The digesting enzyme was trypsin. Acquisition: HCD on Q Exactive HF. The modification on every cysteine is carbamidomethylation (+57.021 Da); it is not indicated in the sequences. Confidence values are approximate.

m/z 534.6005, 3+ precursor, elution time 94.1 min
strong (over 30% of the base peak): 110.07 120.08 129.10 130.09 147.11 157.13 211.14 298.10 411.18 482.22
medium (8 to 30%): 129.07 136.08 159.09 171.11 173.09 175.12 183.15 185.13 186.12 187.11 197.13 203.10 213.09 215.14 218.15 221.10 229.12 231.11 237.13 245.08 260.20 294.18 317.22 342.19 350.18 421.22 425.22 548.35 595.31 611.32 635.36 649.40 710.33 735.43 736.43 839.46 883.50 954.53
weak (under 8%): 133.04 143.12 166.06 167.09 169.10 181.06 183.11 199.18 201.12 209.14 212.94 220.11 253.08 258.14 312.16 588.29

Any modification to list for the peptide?
None to report.

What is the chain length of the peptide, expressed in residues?
The peptide has 13 residues.

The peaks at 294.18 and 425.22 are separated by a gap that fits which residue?
Taking the difference yields 131.04, in agreement with methionine (M), residue mass 131.04.

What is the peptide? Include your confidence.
{"CHLAIDEQPLMFK": 0.99}

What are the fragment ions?
147.11 y1, 294.18 y2, 425.22 y3, 635.36 y5, 298.10 b2, 411.18 b3, 482.22 b4, 595.31 b5, 710.33 b6, 129.10 y1-H2O, 130.09 y1-NH3, 133.04 a1, 342.19 int PLM, 110.07 imm. H, 120.08 imm. F

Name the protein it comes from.
LIM and senescent cell antigen-like-containing domain protein 2 (Lims2, Q91XD2), residues 143 to 155.

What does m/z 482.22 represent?
The signal at m/z 482.22 is annotated b4: the first 4 residues (CHLA), charge 1+.